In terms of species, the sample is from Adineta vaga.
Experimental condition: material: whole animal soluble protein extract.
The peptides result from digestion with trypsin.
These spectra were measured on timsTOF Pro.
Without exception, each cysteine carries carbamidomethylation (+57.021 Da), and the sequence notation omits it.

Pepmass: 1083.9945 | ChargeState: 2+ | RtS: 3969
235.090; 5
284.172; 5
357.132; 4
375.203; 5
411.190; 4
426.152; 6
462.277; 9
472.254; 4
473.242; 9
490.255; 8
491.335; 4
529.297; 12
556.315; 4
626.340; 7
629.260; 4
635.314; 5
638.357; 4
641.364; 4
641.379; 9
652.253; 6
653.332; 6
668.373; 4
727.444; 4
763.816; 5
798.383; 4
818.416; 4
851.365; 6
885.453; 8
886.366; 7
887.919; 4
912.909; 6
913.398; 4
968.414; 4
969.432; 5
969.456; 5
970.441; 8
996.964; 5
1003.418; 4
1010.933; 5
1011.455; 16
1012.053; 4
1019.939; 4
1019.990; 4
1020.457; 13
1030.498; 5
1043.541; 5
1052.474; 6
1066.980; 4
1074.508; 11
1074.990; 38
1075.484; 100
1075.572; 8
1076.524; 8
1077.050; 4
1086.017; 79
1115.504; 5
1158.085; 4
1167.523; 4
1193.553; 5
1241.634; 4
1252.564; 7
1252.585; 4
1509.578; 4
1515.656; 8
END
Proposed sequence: QTLFYFDHDDEDIMLHK
Confidence in the match: secure, 99%
Other candidates: none
Modifications: none
Molecular formula: C98H139N23O31S
Calculated monoisotopic mass: 2165.9728 Da
Cleavages seen: 10 of 16
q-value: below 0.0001
Protein: type I protein arginine methyltransferase (BJG266_LOCUS6586, A0A813NPX4)
Residues: 314-330
Measured neutral mass: 2165.974 Da
Order taken from the database: Q1-T2, F4-Y5, F6-D7, E11-D12, I13-L15
Annotation: y2 +HK = 284.172, y5 +IML = 641.379, y7 +ED = 885.453, y9 +DD = 1115.504, y10 +H = 1252.564, y14^2 = 912.909, y15^2 +L = 969.432, b5 = 653.332, b8 +FDH = 1052.474, b9 +D = 1167.523, b12^2 +DED = 763.816, b16^2 = 1010.933, y16-17^2 = 1011.455, b4-18 = 472.254, b4-17 = 473.242, b5-18 = 635.314, b12-17 = 1509.578, p-18^2 = 1074.990, p-17^2 = 1075.484